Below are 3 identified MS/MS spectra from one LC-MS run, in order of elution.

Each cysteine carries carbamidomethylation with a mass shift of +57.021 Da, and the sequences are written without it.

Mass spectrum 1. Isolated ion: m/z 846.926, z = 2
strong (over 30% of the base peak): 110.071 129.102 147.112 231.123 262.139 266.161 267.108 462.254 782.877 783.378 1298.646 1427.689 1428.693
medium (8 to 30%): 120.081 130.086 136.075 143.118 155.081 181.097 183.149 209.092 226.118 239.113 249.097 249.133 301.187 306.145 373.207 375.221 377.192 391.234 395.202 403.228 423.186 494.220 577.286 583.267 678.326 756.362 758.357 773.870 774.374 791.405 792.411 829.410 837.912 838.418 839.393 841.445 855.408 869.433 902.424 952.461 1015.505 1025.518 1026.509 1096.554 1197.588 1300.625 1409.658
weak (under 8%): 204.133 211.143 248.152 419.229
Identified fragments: y1+ = 147.112; y2+ = 262.139; y3+ = 375.221; y4+ = 462.254; y5+ = 577.286; y6+ = 678.326; y7+ = 791.405; y9+ = 1025.518; y10+ = 1096.554; y11+ = 1197.588; y12+ = 1298.646; y13+ = 1427.689; y14++ = 782.877; b2+ = 266.161; b3+ = 395.202; b8+ = 902.424; b9+ = 1015.505; b14++ = 773.870; y1-H2O+ = 129.102; y1-NH3+ = 130.086; y7-NH3+ = 774.374; y13-H2O+ = 1409.658; b2-H2O+ = 248.152; b2-NH3+ = 249.133; b3-H2O+ = 377.192; b12-H2O+ = 1300.625; precursor-H2O++ = 837.912; precursor-NH3++ = 838.418; internal HE-CO = 239.113; internal HE-H2O = 249.097; internal HE = 267.108; internal ASF = 306.145; internal ASFL = 419.229; immonium H = 110.071; immonium F = 120.081; y14++ isotope = 783.378; y7+ isotope = 792.411; y13+ isotope = 1428.693
Best candidate: KHETTASFLTDSLDK
Probability correct: 99%
Theoretical neutral mass: 1691.8366 Da | Protein's organism: Homo sapiens

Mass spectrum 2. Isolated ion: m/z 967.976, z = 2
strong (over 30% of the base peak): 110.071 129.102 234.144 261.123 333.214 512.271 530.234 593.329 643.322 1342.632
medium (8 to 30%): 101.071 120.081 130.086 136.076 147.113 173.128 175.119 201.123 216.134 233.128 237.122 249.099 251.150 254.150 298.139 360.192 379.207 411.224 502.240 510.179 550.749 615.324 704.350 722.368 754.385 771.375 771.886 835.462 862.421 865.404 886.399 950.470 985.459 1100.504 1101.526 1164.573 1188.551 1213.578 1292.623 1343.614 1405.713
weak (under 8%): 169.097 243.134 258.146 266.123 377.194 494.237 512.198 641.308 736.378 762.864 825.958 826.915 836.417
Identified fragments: y1+ = 147.113; y2+ = 234.144; y3+ = 333.214; y5+ = 593.329; y6+ = 722.368; y7+ = 835.462; y8+ = 950.470; y10+ = 1164.573; y11+ = 1292.623; y12+ = 1405.713; y13++ = 771.886; b4+ = 530.234; b5+ = 643.322; b6+ = 771.375; b7+ = 886.399; b8+ = 985.459; b9+ = 1100.504; b9++ = 550.749; b10+ = 1213.578; b11+ = 1342.632; y1-H2O+ = 129.102; y1-NH3+ = 130.086; y2-H2O+ = 216.134; y6-H2O+ = 704.350; y14-H2O++ = 826.915; a2+ = 237.122; a4+ = 502.240; a5+ = 615.324; internal PY-CO = 233.128; internal IE = 243.134; internal HL = 251.150; internal PY = 261.123; internal QH = 266.123; internal PYV = 360.192; internal QHL = 379.207; internal HLQD = 494.237; immonium Q = 101.071; immonium H = 110.071; immonium Y = 136.076
Best candidate: TYQHLQDVDIEPYVSK
Probability correct: 99%
Theoretical neutral mass: 1933.9422 Da | Protein's organism: Homo sapiens

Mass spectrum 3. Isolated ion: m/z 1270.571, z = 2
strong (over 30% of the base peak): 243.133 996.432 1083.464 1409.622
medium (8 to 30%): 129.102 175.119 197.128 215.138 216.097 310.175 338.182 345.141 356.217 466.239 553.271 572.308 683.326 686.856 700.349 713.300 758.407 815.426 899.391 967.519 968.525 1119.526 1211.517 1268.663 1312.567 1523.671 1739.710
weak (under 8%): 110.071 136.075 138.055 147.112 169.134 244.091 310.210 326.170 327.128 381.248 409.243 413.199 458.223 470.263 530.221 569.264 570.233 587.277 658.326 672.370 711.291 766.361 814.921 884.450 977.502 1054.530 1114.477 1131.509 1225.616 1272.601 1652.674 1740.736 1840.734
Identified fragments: y1+ = 175.119; y2+ = 338.182; y3+ = 466.239; y4+ = 553.271; y5+ = 713.300; y7+ = 996.432; y8+ = 1083.464; y9+ = 1211.517; y10+ = 1312.567; y11+ = 1409.622; y12+ = 1523.671; b2+ = 243.133; b3+ = 356.217; b6+ = 700.349; b10+ = 1131.509; b6-NH3+ = 683.326; b10-NH3+ = 1114.477; a2+ = 215.138; internal TN = 216.097; internal NE = 244.091; internal TNE-H2O = 327.128; internal TNE = 345.141; internal ELTN = 458.223; immonium Y = 136.075
Best candidate: LELTNETSENPTQSPWCSQYR
Probability correct: 99%
Theoretical neutral mass: 2539.1285 Da | Protein's organism: Homo sapiens

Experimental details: Sample organism: Homo sapiens. Sample details: run type: fraction series; strain: MHCC97H; material: cells; health: hepatocellular carcinoma; method: Q Exactive, data-dependent LC-MS/MS. Fragmentation was done with HCD.